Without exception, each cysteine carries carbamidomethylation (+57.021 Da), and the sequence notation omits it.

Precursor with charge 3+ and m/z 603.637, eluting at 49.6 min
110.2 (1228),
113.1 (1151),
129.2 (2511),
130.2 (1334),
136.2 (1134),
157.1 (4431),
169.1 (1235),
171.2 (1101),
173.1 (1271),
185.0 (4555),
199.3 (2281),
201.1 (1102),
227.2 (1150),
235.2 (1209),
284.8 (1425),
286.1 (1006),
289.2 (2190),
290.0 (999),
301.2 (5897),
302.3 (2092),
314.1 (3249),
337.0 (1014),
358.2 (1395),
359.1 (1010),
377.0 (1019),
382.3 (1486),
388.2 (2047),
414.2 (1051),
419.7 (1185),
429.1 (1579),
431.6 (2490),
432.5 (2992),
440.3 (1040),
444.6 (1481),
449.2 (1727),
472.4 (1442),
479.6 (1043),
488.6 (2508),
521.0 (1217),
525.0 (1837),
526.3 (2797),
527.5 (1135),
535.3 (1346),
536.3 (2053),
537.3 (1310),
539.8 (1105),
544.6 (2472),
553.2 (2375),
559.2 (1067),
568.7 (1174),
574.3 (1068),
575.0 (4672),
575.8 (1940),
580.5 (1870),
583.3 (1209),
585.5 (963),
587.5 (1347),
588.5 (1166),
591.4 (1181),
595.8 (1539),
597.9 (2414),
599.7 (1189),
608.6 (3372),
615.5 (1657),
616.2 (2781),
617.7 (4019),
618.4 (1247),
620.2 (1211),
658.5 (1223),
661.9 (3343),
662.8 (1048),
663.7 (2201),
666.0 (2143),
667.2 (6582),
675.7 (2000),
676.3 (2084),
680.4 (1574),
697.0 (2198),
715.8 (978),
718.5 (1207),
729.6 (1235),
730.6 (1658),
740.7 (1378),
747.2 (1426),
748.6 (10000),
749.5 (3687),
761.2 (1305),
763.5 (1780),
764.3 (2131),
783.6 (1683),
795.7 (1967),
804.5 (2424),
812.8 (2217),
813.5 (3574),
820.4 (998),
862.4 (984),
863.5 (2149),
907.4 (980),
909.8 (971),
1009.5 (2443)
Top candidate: SPEYVEELVTHHVGGR
Confidence in the match: 0.99
PTMs: none | Intensity explained: 24% | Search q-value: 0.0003 | Measured neutral mass: 1807.889 Da | Residues whose order the peaks leave open: S1-P2, E6-L8, G14-R16
Fragment matches:
157.1: a2 or y1-H2O
185.0: b2
286.1: a3
289.2: y3
314.1: b3
388.2: y4
574.3: b10++
597.9: prec-H2O+++
617.7: y11++
667.2: y12++
748.6: y13++
763.5: y7
812.8: y14++
862.4: y8

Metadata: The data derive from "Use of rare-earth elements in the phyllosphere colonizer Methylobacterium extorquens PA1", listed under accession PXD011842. Sample source (organism): Methylorubrum extorquens PA1. Sample conditions: strain: PA1; material: bacterial cells. Protein digestion was performed with trypsin. The instrument was Orbitrap Fusion, and the fragmentation method was HCD. Low-resolution MS/MS; allow 0.5 m/z on fragment masses.